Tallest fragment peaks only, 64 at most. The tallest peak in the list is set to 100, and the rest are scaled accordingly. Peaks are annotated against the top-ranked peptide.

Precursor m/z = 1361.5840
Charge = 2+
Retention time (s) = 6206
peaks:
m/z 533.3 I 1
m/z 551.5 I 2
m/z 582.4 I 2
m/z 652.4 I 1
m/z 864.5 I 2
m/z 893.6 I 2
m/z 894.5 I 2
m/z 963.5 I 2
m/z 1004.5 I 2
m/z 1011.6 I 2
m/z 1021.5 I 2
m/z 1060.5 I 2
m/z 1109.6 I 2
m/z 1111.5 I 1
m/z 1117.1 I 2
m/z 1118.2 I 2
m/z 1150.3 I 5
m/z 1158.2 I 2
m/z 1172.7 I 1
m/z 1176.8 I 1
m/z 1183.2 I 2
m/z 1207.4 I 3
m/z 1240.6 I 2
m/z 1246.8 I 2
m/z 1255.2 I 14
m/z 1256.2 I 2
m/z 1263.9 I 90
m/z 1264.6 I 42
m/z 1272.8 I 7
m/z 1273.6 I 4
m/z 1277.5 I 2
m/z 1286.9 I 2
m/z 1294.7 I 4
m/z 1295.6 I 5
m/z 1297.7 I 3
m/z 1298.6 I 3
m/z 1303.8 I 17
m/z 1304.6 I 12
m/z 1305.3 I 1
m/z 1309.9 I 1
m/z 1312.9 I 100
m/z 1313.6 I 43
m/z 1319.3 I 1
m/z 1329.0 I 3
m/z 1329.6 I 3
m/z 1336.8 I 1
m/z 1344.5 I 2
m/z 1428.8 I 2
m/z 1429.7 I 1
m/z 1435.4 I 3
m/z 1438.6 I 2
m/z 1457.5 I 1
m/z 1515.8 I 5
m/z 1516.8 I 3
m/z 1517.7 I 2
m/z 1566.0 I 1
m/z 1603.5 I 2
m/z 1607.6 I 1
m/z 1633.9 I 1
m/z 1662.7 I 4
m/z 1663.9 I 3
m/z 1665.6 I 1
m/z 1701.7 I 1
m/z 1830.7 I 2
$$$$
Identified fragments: 551.5 = y4, 1297.7 = y10, 1428.8 = y11 +M, 1515.8 = y12 +S, 1662.7 = y13 +F, 1060.5 = b9, 1207.4 = b10 +F, 1294.7 = b11 +S, 582.4 = b6-H3PO4, 1109.6 = b10-H3PO4, 1312.9 = p-H3PO4^2+, 1298.6 = y10 isotope, 1429.7 = y11 isotope, 1516.8 = y12 isotope, 1663.9 = y13 isotope
ID: RIEGGS[Phospho]S[Phospho]NVFSMFEQTQIQEFK
Estimated confidence: 90%
Not ruled out: none
Modifications: phosphorylation on S6 and phosphorylation on S7
Cleavages seen: 5 of 21
Observed mass: 2721.153 Da
Order not fixed by the main ion series: R1-V9, F13-I18, Q19-K22

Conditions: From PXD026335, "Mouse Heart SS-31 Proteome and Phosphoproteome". The sample was taken from Mus musculus. The sample: material: heart; extract: phosphopeptide enrichment (Fe-IMAC); method: LTQ Orbitrap Velos, CID ion trap MS/MS. Digestion: trypsin. MS/MS fragmentation: CID. Low-resolution MS/MS; allow 0.5 m/z on fragment masses.